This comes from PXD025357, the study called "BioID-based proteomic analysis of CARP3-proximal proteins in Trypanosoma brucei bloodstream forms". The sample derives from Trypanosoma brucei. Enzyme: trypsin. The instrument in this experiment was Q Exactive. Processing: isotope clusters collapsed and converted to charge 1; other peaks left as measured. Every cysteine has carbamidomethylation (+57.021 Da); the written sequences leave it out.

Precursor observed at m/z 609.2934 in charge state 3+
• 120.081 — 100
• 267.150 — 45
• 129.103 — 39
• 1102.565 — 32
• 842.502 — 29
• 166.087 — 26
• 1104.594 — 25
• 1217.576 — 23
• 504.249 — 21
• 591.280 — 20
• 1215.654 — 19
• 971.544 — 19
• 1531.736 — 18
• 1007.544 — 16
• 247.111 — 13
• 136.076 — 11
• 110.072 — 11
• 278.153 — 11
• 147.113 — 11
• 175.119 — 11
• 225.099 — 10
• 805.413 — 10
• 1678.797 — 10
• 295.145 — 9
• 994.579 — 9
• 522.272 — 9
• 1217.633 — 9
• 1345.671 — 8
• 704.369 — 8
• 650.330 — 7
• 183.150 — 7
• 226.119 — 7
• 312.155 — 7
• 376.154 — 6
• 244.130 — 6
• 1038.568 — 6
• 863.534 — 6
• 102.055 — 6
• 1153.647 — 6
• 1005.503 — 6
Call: FFADKPDEATLSPEMK
How sure: near certain
Formula: C82H124N18O27S
Monoisotopic mass: 1824.8604 Da
Error: -1.1 ppm
Matched intensity: 54%
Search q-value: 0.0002
Protein's organism: Trypanosoma brucei
Peak identities: 102.055 is immonium E; 120.081 is immonium F; 129.103 is y1-H2O; 147.113 is y1; 244.130 is int(DK); 267.150 is a2; 278.153 is y2; 295.145 is b2; 504.249 is y4; 591.280 is y5; 704.369 is y6; 805.413 is y7; 1005.503 is y9; 1217.576 is y11; 1345.671 is y12; 1531.736 is y14; 1678.797 is y15